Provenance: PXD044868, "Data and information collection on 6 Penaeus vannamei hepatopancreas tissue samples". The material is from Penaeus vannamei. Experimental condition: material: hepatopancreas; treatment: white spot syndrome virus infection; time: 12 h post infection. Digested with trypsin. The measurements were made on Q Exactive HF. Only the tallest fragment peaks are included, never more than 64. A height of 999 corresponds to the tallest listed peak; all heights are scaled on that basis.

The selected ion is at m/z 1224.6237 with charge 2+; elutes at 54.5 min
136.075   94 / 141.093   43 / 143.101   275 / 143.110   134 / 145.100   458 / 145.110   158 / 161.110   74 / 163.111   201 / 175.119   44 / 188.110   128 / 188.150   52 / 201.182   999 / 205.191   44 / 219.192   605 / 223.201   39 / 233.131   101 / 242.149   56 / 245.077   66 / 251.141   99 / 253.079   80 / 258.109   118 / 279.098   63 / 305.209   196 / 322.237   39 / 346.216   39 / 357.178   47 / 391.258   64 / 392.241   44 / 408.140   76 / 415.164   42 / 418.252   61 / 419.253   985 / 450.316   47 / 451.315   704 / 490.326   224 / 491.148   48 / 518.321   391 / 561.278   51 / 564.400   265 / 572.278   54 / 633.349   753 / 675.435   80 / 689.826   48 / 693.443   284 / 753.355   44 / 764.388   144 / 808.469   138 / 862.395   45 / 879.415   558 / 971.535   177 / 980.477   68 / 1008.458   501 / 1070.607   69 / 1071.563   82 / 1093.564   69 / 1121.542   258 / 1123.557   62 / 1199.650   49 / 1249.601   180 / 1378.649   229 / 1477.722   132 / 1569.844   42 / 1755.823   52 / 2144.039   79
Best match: [iTRAQ8plex]-NVDMDELQEVYDELK[iTRAQ8plex]
Assignment confidence: 99%
Mods: an iTRAQ 8-plex tag on the N-terminus and an iTRAQ 8-plex tag on K15
Theoretical neutral mass: 2447.2351 Da
Cleavages seen: 14 of 14
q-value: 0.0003
Source protein: ATP-binding cassette transporter sub-family F member 1 (C7M84_025528, A0A423TY26)
Location: 420-434
Species: Penaeus vannamei
Measured neutral mass: 2447.233 Da
Order taken from the database: none
Explained peaks: 136.075 (immonium Y) | 242.149 (internal LQ) | 245.077 (internal DE) | 258.109 (internal QE) | 279.098 (internal YD) | 357.178 (internal QEV) | 391.258 (a1+) | 408.140 (internal YDE) | 419.253 (b1+) | 451.315 (y1+) | 490.326 (a2+) | 518.321 (b2+) | 564.400 (y2+) | 633.349 (b3+) | 675.435 (y3-H2O+) | 693.443 (y3+) | 764.388 (b4+) | 808.469 (y4+) | 862.395 (b5-NH3+) | 879.415 (b5+) | 971.535 (y5+) | 1008.458 (b6+) | 1070.607 (y6+) | 1121.542 (b7+) | 1199.650 (y7+) | 1249.601 (b8+) | 1378.649 (b9+) | 1477.722 (b10+) | 1569.844 (y10+) | 1755.823 (b12+)